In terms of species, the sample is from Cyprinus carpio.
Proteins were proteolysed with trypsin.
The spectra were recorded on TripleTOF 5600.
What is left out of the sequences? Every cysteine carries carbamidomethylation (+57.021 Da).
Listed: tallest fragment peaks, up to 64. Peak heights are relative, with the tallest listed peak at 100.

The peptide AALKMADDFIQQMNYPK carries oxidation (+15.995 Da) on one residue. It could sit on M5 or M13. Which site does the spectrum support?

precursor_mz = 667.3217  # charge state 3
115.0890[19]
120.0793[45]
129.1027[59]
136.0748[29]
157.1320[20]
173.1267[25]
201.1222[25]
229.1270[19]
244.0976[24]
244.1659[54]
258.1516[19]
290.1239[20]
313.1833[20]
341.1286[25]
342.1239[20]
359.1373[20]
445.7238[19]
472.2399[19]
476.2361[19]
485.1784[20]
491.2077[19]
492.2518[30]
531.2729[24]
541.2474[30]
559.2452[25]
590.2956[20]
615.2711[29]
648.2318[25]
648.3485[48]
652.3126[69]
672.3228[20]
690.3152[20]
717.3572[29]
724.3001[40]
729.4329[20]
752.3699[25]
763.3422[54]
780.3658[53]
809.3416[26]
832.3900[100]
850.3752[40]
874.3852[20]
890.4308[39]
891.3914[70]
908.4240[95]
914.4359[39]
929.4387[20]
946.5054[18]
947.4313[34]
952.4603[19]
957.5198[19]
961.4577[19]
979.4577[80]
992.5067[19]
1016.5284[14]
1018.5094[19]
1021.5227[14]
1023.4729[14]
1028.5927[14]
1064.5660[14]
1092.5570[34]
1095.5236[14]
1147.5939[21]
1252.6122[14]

The modification is located at M5, i.e. AALKM(ox)ADDFIQQMNYPK. M5 accounts for b8+ at 832.3900, y7+ at 908.4240 and b9+ at 979.4577, which M13 cannot do.

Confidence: 0.99
Explained peaks: 120.0793 [imm(F)], 129.1027 [y1-H2O+], 136.0748 [imm(Y)], 244.1659 [y2+], 652.3126 [y5+], 717.3572 [b7+], 763.3422 [y6-NH3+], 780.3658 [y6+], 832.3900 [b8+], 891.3914 [y7-NH3+], 908.4240 [y7+], 929.4387 [y15++], 961.4577 [b9-H2O+], 979.4577 [b9+], 1021.5227 [y8+], 1092.5570 [b10+]